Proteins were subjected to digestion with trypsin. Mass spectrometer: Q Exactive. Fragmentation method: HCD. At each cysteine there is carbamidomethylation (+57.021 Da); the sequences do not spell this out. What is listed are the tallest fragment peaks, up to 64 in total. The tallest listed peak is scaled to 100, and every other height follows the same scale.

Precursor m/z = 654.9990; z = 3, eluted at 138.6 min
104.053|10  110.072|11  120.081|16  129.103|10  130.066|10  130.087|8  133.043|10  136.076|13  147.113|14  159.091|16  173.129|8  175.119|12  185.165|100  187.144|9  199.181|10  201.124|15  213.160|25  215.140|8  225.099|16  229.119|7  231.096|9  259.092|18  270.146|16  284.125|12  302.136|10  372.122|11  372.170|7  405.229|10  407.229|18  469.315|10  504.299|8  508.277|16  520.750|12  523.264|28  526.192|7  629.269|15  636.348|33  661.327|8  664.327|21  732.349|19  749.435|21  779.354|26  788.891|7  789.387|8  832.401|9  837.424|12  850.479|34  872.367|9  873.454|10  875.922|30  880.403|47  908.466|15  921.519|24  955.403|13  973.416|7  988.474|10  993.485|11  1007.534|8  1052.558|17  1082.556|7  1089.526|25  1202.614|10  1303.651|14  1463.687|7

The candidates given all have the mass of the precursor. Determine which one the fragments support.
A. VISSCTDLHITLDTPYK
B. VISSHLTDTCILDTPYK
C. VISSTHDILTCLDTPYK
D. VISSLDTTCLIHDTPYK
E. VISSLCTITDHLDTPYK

E
b and y ions matched in the spectrum: 8 for A, 7 for B, 7 for C, 10 for D and 14 for E.

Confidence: 99%
Assigned peaks: 147.113: y1 | 407.229: y3 | 508.277: y4 | 873.454: y7 | 988.474: y8 | 1089.526: y9 | 1202.614: y10 | 1303.651: y11 | 1463.687: y12 | 732.349: y12^2 | 788.891: y13^2 | 832.401: y14^2 | 875.922: y15^2 | 213.160: b2 | 129.103: y1-H2O | 130.087: y1-NH3 | 185.165: a2 | 110.072: imm. H | 133.043: imm. C(cam) | 136.076: imm. Y | 789.387: y13^2 M+1